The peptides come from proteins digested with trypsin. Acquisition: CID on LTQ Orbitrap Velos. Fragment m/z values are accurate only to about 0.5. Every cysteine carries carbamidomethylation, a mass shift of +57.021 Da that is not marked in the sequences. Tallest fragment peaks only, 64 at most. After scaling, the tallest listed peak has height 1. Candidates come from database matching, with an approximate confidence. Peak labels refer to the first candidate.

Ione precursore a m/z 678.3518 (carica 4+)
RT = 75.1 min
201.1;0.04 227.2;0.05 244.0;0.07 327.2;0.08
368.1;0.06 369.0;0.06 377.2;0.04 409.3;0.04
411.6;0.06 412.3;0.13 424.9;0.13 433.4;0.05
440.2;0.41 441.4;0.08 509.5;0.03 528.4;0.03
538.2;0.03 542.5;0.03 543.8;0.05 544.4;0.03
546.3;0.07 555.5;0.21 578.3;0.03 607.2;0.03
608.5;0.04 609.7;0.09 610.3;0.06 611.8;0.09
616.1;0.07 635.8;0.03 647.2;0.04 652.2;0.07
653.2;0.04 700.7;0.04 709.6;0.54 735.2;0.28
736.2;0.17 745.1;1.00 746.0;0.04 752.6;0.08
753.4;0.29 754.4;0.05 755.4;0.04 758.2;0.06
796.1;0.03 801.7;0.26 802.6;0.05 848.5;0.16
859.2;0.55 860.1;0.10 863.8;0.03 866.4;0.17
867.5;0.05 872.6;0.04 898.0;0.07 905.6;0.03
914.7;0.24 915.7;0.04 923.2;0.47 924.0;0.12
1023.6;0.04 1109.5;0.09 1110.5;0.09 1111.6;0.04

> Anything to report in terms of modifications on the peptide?
Yes. To report: acetylation on the N-terminus and oxidation on M1.

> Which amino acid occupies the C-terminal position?
Lysine, K.

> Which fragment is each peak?
528.4 = y4 | 652.2 = y11^2 | 709.6 = y12^2 +D | 745.1 = y13^2 +A | 801.7 = y14^2 +L | 859.2 = y15^2 +D | 923.2 = y16^2 +Q | 327.2 = b2 +[Acetyl]-M[Oxidation]H | 440.2 = b3 +I | 753.4 = b6 +PES | 866.4 = b7 +L | 1109.5 = b9 +QD | 555.5 = b9^2 | 611.8 = b10^2 +L | 898.0 = b16^2 | 735.2 = b6-18 | 424.9 = b7-18^2 | 412.3 = a3 | 848.5 = b15^2 or b7-18 | 736.2 = b6-18 13C | 754.4 = b6 13C | 867.5 = b7 13C

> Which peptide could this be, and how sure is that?
[Acetyl]-M[Oxidation]HIPESLQDLADSEAVQFLKRPK
How sure: 98%

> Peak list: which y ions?
y4, y11, y12, y13, y14, y15 and y16.

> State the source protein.
Synaptogyrin (SYNGR4, F1RL96), residues 1 to 23; number of other genes with the same peptide: 3.

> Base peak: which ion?
The ion y13^2 accounts for m/z 745.1: the last 13 residues (ADSEAVQFLKRPK), charge 2+.